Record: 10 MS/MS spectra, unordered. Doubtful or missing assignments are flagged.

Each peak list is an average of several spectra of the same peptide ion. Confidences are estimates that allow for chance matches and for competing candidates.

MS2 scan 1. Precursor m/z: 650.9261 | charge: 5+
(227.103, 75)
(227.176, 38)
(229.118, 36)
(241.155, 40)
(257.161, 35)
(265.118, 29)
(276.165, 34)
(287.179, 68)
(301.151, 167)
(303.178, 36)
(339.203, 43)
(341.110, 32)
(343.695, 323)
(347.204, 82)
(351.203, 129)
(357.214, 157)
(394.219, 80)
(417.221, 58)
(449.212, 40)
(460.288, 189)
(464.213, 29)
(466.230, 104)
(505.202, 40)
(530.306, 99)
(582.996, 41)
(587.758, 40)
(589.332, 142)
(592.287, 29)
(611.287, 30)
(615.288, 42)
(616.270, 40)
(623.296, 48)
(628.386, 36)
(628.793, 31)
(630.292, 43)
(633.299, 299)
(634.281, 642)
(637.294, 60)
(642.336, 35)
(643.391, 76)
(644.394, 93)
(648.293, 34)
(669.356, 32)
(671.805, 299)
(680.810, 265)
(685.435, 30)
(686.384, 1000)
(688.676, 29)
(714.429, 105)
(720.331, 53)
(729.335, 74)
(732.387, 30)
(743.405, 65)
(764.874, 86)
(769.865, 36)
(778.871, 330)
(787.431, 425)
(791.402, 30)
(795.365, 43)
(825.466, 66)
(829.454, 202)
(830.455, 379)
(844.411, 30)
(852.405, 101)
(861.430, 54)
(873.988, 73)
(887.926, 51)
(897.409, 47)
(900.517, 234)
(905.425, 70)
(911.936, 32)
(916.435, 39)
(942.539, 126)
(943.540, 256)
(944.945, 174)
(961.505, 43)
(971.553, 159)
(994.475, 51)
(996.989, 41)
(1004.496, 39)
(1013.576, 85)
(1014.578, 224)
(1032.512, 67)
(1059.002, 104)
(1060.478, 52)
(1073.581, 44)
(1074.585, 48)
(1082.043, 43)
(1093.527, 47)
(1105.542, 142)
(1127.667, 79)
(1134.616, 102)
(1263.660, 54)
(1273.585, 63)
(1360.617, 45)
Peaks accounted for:
276.165,y2 +TR
347.204,y3 +A
460.288,y4 +I
589.332,y5 +E
686.384,y6 +P
343.695,y6²⁺
787.431,y7 +T
394.219,y7²⁺
900.517,y8 +I
971.553,y9 +A
1134.616,y10 +Y
1263.660,y11 +E
301.151,b3 +SNV
464.213,b4 +Y
587.758,b11²⁺
1273.585,b12 +V
637.294,b12²⁺
1360.617,b13 +S
680.810,b13²⁺
729.335,b14²⁺ +P
778.871,b15²⁺ +V
852.405,b16²⁺ +F
887.926,b17²⁺ +A
592.287,b17³⁺
916.435,b18²⁺ +G
611.287,b18³⁺
944.945,b19²⁺ +G
994.475,b20²⁺ +V
1059.002,b21²⁺ +E
669.356,y6-NH3
671.805,b13-H2O²⁺
720.331,b14-H2O²⁺
769.865,b15-H2O²⁺
227.103,int. PE
229.118,int. VE
Suggested sequence: SNVYGKN[Deamidated]HDTGVSPVFAGGVEYAITPEIATR
Probability correct: 0.95
Not ruled out: none close

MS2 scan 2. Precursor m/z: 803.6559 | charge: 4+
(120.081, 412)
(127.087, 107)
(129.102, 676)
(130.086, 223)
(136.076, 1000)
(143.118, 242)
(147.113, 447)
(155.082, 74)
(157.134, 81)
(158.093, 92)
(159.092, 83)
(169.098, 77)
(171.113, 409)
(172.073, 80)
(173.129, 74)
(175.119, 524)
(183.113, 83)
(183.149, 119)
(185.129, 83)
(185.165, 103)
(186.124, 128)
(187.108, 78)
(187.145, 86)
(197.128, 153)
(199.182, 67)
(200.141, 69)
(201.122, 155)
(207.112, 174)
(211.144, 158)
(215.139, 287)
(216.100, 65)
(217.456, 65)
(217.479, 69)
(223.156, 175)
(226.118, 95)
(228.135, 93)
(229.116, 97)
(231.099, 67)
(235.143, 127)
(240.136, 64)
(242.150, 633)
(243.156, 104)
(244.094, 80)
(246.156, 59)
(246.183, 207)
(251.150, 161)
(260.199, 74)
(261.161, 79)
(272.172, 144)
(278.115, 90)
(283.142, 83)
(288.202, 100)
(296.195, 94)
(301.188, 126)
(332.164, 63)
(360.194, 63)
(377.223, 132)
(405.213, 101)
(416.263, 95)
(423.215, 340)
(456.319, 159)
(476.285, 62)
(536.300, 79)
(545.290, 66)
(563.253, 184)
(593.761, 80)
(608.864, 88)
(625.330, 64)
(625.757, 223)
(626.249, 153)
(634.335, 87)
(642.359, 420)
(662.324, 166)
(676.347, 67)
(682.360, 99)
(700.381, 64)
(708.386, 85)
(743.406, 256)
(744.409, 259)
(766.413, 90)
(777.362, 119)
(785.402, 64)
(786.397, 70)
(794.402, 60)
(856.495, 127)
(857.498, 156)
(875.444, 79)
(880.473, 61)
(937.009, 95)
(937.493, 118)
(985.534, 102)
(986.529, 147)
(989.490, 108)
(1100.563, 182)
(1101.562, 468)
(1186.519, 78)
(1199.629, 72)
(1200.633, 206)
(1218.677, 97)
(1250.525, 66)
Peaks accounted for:
147.113,y1 +K
260.199,y2 +L
766.413,y7
1218.677,y11
563.253,b5
662.324,b6 +V
875.444,b8 +NV
989.490,b9 +N
129.102,y1-H2O
130.086,y1-NH3
186.124,y3-NH3²⁺
1250.525,b11-NH3
634.335,a6
120.081,immonium F
136.076,immonium Y
Suggested sequence: RGDYAVNVNYN[Deamidated]VQNAGEKPLEISSFGQLK
Probability correct: 0.45
Not ruled out: RGDYAVNVNYNVQN[Deamidated]AGEKPLEISSFGQLK (prob. 0.30); RGDYAVNVN[Deamidated]YNVQNAGEKPLEISSFGQLK (prob. 0.05)

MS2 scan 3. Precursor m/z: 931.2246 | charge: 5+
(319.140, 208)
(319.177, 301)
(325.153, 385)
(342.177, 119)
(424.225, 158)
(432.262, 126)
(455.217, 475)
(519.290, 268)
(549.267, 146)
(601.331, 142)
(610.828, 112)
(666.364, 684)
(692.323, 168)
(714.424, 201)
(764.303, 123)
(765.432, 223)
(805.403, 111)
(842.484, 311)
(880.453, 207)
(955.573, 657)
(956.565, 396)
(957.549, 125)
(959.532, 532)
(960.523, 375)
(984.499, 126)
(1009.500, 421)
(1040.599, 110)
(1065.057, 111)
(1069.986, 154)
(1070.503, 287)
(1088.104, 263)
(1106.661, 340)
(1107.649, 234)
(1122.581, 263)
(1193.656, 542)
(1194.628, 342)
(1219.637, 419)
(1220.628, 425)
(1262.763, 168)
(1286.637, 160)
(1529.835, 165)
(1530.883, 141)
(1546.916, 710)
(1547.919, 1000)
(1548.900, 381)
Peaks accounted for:
319.177,y3 +SGR
549.267,y5 +TE
959.532,y9
1193.656,y11 +PH
984.499,y18²⁺
1070.503,y20²⁺ +GD
764.303,b7
960.523,y9+i
Suggested sequence: SQSDC[Carbamidomethyl]SVNYGLNEYANNIIWAIGDAC[Carbamidomethyl]EEN[Deamidated]GLPHPTVITESGR
Probability correct: 0.50
Not ruled out: none close

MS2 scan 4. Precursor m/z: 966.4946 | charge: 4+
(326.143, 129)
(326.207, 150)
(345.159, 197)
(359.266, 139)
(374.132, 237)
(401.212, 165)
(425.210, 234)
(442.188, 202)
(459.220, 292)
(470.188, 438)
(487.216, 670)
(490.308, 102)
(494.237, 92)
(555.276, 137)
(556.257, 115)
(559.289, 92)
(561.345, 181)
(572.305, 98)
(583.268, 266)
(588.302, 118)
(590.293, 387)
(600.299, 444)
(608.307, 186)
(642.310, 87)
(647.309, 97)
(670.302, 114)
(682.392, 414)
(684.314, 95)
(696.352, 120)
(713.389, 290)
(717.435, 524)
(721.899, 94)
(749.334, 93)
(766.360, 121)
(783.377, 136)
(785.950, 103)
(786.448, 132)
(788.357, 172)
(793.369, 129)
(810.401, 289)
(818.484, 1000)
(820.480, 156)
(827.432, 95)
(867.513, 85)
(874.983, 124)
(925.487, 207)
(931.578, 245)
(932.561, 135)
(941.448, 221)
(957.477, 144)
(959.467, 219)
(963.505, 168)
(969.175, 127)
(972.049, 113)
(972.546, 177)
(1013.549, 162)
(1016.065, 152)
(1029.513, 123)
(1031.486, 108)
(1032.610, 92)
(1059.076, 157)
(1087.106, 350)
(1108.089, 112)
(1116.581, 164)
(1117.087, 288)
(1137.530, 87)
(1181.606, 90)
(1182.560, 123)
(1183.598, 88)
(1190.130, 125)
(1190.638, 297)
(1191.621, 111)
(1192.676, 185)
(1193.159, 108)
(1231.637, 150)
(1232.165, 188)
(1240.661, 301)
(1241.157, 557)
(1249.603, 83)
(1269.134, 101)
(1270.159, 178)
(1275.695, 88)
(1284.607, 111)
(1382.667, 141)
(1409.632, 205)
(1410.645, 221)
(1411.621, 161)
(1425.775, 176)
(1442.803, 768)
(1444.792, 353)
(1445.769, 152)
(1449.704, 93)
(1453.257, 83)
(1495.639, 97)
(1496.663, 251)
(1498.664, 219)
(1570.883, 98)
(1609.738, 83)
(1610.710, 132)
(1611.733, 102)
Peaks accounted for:
359.266,y3 +VLK
490.308,y4 +M
561.345,y5 +A
717.435,y7 +GV
818.484,y8 +T
931.578,y9 +L
1032.610,y10 +T
1442.803,y15
721.899,y15²⁺
1570.883,y16 +K
785.950,y16²⁺
972.049,y20²⁺
1059.076,y22²⁺ +SS
1116.581,y23²⁺ +D
1190.130,y24²⁺ +F
1240.661,y25²⁺ +T
1453.257,y29²⁺
969.175,y29³⁺
374.132,b4
487.216,b5 +I
600.299,b6 +I
713.389,b7 +L
827.432,b8 +N
1284.607,b12
1425.775,y15-NH3
1108.089,y23-NH3²⁺
1181.606,y24-NH3²⁺
1231.637,y25-H2O²⁺
1232.165,y25-NH3²⁺
470.188,b5-NH3
583.268,b6-NH3
696.352,b7-NH3
810.401,b8-NH3
941.448,b9-NH3
459.220,a5
572.305,a6
786.448,y16²⁺+i
972.546,y20²⁺+i
1117.087,y23²⁺+i
1190.638,y24²⁺+i
1241.157,y25²⁺+i
Suggested sequence: SGDNIILNMPN[Deamidated]NVTFDSSSATLKPAGANTLTGVAMVLK
Probability correct: 0.35
Not ruled out: SGDNIILNMPNN[Deamidated]VTFDSSSATLKPAGANTLTGVAMVLK (prob. 0.30); SGDNIILNMPNNVTFDSSSATLKPAGAN[Deamidated]TLTGVAMVLK (prob. 0.30)

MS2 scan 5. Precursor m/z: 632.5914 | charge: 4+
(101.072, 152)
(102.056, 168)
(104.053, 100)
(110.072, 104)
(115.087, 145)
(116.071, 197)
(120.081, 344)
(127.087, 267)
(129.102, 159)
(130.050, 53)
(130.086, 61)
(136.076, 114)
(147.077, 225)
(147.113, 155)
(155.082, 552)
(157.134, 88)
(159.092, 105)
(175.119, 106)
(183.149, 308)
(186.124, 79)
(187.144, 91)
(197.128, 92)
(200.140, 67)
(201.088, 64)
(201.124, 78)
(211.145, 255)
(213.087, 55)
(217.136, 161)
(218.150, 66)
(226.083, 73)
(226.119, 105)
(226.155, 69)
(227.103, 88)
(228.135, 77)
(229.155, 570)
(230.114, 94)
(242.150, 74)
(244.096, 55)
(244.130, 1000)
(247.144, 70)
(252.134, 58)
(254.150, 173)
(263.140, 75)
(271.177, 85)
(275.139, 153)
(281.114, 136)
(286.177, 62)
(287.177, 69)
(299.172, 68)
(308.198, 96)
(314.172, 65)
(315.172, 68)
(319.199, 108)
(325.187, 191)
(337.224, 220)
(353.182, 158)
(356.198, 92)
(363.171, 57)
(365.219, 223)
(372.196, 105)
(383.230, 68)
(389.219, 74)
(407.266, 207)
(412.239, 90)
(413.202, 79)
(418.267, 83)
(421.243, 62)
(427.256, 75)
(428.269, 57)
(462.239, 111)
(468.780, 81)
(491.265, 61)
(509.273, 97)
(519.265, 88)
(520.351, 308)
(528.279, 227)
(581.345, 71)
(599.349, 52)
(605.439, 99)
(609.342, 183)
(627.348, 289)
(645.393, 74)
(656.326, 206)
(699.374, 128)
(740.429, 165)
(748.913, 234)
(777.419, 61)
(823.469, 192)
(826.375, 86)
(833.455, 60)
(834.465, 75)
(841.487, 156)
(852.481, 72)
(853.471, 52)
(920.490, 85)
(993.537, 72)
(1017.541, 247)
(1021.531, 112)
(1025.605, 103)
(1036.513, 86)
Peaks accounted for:
147.113,y1 +K
218.150,y2 +A
319.199,y3 +T
418.267,y4 +V
645.393,y6 +QV
833.455,y8 +GM
920.490,y9 +S
1017.541,y10 +P
509.273,y10²⁺
528.279,b4
627.348,b5 +V
314.172,b5²⁺
740.429,b6 +L
841.487,b7 +T
421.243,b7²⁺
1025.605,b9 +LA
129.102,y1-H2O
130.086,y1-NH3
200.140,y2-H2O
201.124,y2-NH3
127.087,b2-NH3²⁺
609.342,b5-H2O
823.469,b7-H2O
412.239,b7-H2O²⁺
468.780,b8-H2O²⁺
599.349,a5
286.177,int. TLA
101.072,immonium Q
102.056,immonium E
104.053,immonium M
Suggested sequence: RIEEVLTLALQN[Deamidated]EPSGMQVVTAK
Probability correct: 0.99
Not ruled out: none close

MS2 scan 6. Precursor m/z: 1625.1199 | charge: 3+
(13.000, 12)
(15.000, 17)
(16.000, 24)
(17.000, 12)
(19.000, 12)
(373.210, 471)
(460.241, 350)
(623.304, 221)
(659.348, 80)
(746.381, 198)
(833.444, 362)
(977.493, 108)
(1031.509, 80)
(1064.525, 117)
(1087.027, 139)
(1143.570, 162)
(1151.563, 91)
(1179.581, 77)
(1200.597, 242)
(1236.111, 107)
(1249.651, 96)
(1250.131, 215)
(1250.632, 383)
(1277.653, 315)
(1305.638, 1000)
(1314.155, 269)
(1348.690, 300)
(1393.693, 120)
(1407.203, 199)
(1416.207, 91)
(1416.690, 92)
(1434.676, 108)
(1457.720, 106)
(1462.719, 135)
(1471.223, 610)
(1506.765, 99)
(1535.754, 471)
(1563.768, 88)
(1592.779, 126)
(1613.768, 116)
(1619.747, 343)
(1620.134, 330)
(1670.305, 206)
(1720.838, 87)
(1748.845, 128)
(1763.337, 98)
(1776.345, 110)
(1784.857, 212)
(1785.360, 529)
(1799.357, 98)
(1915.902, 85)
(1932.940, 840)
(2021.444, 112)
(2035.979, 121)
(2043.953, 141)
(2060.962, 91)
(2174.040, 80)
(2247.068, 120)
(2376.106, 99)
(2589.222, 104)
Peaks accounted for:
373.210,y3 +PEK
460.241,y4 +S
623.304,y5 +Y
833.444,y7 +PI
977.493,y9 +GS
1064.525,y10 +S
1151.563,y11 +S
1305.638,y13 +PG
1434.676,y14 +E
1748.845,y18
1932.940,y20 +PS
2060.962,y21 +Q
2247.068,y22 +W
1670.305,y34²⁺
1763.337,y35²⁺ +W
659.348,b6
746.381,b7 +S
1031.509,b10 +PTS
1277.653,b12 +FV
1348.690,b13 +A
2035.979,b21
1087.027,b22²⁺ +H
1143.570,b23²⁺ +L
1200.597,b24²⁺ +N
1250.131,b25²⁺ +V
1314.155,b26²⁺ +Q
1407.203,b27²⁺ +W
1471.223,b28²⁺ +Q
1784.857,b35²⁺
1915.902,y20-NH3
2043.953,y21-NH3
1462.719,b28-NH3²⁺
1776.345,b35-NH3²⁺
1249.651,a12
1250.632,b25²⁺+i
1785.360,b35²⁺+i
Suggested sequence: RISNSTSPTSFVAWGGGAGTTHLNVQWQPSGGVTEPGSSGSPIYSPEK
Probability correct: 0.99
Not ruled out: none close

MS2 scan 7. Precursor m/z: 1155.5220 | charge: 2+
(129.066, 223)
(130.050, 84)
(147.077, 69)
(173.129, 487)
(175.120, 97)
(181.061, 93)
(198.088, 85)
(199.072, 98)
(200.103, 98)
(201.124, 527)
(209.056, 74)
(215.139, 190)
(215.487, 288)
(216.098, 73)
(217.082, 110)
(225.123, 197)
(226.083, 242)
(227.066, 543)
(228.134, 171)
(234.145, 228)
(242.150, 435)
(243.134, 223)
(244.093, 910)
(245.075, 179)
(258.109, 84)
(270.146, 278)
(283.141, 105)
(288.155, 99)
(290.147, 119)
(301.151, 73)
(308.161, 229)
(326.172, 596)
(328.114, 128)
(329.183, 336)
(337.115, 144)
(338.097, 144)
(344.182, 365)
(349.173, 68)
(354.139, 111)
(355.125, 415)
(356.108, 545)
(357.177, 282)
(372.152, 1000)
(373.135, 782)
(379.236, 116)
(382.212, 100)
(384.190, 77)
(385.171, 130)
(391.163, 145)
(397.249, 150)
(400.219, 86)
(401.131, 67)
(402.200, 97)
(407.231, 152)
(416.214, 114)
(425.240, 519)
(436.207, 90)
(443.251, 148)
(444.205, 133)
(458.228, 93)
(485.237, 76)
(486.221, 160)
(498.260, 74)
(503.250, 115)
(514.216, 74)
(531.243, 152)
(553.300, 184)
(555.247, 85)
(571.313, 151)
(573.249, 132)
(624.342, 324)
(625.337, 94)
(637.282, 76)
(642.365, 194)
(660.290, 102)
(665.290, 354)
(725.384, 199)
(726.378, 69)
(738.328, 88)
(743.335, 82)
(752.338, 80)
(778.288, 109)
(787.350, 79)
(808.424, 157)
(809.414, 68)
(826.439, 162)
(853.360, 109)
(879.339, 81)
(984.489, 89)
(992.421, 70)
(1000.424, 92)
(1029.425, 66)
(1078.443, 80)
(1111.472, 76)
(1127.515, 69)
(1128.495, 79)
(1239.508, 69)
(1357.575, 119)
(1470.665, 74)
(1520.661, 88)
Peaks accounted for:
234.145,y2 +SK
349.173,y3 +N[Deamidated]
436.207,y4 +S
637.282,y6 +SN
738.328,y7 +T
853.360,y8 +D
1000.424,y9 +F
1128.495,y10 +Q
1357.575,y12 +TQ
1470.665,y13 +L
201.124,b2 +SL
402.200,b4 +NS
503.250,b5 +T
1111.472,y10-NH3
1239.508,y11-NH3
384.190,b4-H2O
385.171,b4-NH3
485.237,b5-H2O
486.221,b5-NH3
573.249,b6-NH3
660.290,b7-NH3
173.129,a2
Suggested sequence: SLNSTSSYLTQQFDTSNSN[Deamidated]SK
Probability correct: 0.90
Not ruled out: SLSNTSSYLTQQFDTSNSN[Deamidated]SK (prob. 0.10)

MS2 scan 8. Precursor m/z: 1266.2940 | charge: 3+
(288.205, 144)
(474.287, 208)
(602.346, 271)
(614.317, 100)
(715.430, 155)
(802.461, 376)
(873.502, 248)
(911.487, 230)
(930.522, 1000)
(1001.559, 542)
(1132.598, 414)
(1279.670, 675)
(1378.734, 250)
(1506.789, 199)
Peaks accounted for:
288.205,y2 +LR
474.287,y3 +W
602.346,y4 +Q
715.430,y5 +I
802.461,y6 +S
873.502,y7 +A
930.522,y8 +G
1001.559,y9 +A
1132.598,y10 +M
1279.670,y11 +F
1378.734,y12 +V
1506.789,y14 +GA
614.317,b6
911.487,b9-H2O
Suggested sequence: SENGLLTTIAC[Carbamidomethyl]GPTGEVNYALEGAVFMAGASIQWLR
Probability correct: 0.90
Not ruled out: none close

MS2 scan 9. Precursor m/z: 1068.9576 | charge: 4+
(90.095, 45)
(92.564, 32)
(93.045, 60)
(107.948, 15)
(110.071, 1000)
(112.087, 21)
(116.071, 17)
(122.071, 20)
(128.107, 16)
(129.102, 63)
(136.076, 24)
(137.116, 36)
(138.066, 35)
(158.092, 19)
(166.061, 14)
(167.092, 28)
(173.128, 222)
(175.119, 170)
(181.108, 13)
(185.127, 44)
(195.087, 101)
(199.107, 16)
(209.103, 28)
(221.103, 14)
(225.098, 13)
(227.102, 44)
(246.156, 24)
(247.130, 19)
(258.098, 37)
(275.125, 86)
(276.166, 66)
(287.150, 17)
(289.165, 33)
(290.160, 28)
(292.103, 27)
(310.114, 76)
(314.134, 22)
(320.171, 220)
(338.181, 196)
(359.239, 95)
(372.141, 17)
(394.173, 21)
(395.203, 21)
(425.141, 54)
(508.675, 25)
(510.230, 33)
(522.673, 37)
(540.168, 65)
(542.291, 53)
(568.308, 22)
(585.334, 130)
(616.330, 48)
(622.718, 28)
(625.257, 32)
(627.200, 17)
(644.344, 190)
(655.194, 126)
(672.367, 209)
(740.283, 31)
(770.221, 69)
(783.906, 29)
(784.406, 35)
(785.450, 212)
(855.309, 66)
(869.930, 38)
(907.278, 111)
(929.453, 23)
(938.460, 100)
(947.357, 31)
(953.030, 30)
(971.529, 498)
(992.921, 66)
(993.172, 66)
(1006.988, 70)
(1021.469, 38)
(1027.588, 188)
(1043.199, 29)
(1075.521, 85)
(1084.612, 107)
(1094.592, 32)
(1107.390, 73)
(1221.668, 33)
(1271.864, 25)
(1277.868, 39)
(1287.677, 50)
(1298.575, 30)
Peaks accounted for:
175.119,y1 +R
246.156,y2 +A
359.239,y3 +I
585.334,y5 +PE
672.367,y6 +S
785.450,y7 +L
971.529,y8 +W
1084.612,y9 +L
1221.668,y10 +H
338.181,b3 +SIH
158.092,y1-NH3
568.308,y5-NH3
320.171,b3-H2O
173.128,a2
167.092,int. HG-CO
181.108,int. HA-CO
185.127,int. IA
195.087,int. HG
199.107,int. PE-CO
209.103,int. HA
227.102,int. PE
247.130,int. HH-CO
275.125,int. HH
310.114,int. HGD
314.134,int. SPE
110.071,immonium H
112.087,immonium R-NH3
Suggested sequence: SIHDDDDDHDHAEKSDEDHHHGDFNMHLWLSPEIAR
Probability correct: 0.90
Not ruled out: none close

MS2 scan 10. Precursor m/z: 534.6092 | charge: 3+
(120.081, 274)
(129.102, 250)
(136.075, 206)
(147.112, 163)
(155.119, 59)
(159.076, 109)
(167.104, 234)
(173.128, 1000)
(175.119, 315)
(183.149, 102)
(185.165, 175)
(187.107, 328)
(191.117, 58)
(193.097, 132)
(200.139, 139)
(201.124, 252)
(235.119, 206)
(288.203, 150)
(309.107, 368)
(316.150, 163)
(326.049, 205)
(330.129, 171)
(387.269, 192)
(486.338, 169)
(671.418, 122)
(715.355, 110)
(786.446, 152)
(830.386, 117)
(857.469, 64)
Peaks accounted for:
175.119,y1 +R
288.203,y2 +I
387.269,y3 +V
486.338,y4 +V
671.418,y6 +GQ
786.446,y7 +N[Deamidated]
201.124,b2 +SL
316.150,b3 +D
173.128,a2
330.129,int. DVD
Suggested sequence: SLDVDANTN[Deamidated]GQVVIR
Probability correct: 0.98
Not ruled out: none close

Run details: The sample comes from Escherichia coli. The data were collected using HCD fragmentation.